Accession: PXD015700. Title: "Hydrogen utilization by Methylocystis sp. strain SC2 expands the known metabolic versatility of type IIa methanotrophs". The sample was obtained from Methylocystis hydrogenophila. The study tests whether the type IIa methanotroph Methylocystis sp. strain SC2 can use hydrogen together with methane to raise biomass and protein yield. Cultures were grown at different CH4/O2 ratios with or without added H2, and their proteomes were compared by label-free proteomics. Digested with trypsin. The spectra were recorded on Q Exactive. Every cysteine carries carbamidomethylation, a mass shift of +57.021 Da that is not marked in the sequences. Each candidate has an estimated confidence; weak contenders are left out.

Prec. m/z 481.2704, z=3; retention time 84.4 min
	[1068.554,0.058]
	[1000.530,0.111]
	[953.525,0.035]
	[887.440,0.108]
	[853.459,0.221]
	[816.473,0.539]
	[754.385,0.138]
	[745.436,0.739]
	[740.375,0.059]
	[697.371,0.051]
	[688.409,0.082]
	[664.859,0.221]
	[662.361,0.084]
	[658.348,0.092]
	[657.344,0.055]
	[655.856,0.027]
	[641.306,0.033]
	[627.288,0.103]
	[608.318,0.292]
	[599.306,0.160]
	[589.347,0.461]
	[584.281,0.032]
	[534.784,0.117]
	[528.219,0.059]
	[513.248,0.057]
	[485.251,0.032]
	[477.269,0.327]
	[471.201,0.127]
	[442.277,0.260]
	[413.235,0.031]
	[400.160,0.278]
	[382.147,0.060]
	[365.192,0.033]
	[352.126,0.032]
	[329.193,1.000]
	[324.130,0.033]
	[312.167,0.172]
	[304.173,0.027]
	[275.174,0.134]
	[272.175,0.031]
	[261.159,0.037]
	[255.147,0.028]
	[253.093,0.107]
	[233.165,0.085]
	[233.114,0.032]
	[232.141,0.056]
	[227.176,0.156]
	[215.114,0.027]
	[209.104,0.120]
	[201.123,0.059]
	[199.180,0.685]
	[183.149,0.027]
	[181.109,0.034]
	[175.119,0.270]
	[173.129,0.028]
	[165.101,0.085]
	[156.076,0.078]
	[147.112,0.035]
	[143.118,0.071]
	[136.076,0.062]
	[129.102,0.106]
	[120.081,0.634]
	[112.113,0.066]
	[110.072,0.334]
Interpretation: LLFDHAGVFLPGR
Posterior probability: 99%
PTMs: none | Calculated mass: 1440.7878 Da | Precursor error: +1.1 ppm | Explained intensity: 84% | Bonds covered: 12 of 12 | Precursor neutral mass: 1440.789 Da | Residues the ladder does not order: none
Matched peaks:
	[1068.554,0.058] (y10)
	[1000.530,0.111] (b9)
	[953.525,0.035] (y9)
	[887.440,0.108] (?)
	[853.459,0.221] (b8)
	[816.473,0.539] (y8)
	[754.385,0.138] (b7)
	[745.436,0.739] (y7)
	[740.375,0.059] (?)
	[697.371,0.051] (b6)
	[688.409,0.082] (y6)
	[664.859,0.221] (y12++)
	[662.361,0.084] (?)
	[658.348,0.092] (?)
	[657.344,0.055] (?)
	[655.856,0.027] (y12-H2O++)
	[641.306,0.033] (?)
	[627.288,0.103] (?)
	[608.318,0.292] (y11++)
	[599.306,0.160] (y11-H2O++)
	[589.347,0.461] (y5)
	[584.281,0.032] (?)
	[534.784,0.117] (y10++)
	[528.219,0.059] (?)
	[513.248,0.057] (internal-LFDH)
	[485.251,0.032] (?)
	[477.269,0.327] (y9++)
	[471.201,0.127] (internal-FDHA)
	[442.277,0.260] (y4)
	[413.235,0.031] (?)
	[400.160,0.278] (internal-FDH)
	[382.147,0.060] (?)
	[365.192,0.033] (internal-HAGV)
	[352.126,0.032] (?)
	[329.193,1.000] (y3)
	[324.130,0.033] (internal-DHA)
	[312.167,0.172] (y3-NH3)
	[304.173,0.027] (?)
	[275.174,0.134] (?)
	[272.175,0.031] (?)
	[261.159,0.037] (internal-LF)
	[255.147,0.028] (?)
	[253.093,0.107] (internal-DH)
	[233.165,0.085] (internal-LF-CO)
	[233.114,0.032] (?)
	[232.141,0.056] (y2)
	[227.176,0.156] (b2)
	[215.114,0.027] (y2-NH3)
	[209.104,0.120] (internal-HA)
	[201.123,0.059] (?)
	[199.180,0.685] (a2)
	[183.149,0.027] (?)
	[181.109,0.034] (internal-HA-CO)
	[175.119,0.270] (y1)
	[173.129,0.028] (?)
	[165.101,0.085] (y3++)
	[156.076,0.078] (?)
	[147.112,0.035] (?)
	[143.118,0.071] (?)
	[136.076,0.062] (?)
	[129.102,0.106] (?)
	[120.081,0.634] (immonium F)
	[112.113,0.066] (?)
	[110.072,0.334] (immonium H)